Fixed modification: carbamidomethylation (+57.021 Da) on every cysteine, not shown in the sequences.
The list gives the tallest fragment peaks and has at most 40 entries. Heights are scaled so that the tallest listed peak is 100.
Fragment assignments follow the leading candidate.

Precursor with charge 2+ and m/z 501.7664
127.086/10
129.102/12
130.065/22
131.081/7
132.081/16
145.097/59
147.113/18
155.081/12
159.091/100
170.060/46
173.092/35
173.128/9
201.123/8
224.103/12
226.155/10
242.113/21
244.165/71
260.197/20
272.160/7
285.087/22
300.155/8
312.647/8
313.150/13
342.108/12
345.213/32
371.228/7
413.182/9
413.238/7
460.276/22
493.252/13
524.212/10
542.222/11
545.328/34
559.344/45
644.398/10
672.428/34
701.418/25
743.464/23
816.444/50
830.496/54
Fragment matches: y(1)+ 147.113; y(2)+ 244.165; y(3)+ 345.213; y(5)+ 545.328; y(6)+ 644.398; y(7)+ 701.418; y(8)+ 816.444; y(1)-H2O+ 129.102; y(2)-H2O+ 226.155; b(2)-NH3+ 285.087; b(3)-NH3+ 342.108; b(5)-NH3+ 542.222; p-NH3++ 493.252; int(VT-CO) 173.128; int(VT) 201.123; imm(W) 159.091
Ranked matches:
#1 WN(+0.98)GVTVTPK (prob. 0.99)
Modifications: deamidation on N2 | Formula: C46H71N11O14 | Theoretical neutral mass: 1001.5182 Da | Bond coverage: 7 of 8

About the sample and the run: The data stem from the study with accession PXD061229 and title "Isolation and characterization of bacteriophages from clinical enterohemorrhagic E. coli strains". Digestion: trypsin. Data were collected with HCD fragmentation on Orbitrap Fusion Lumos.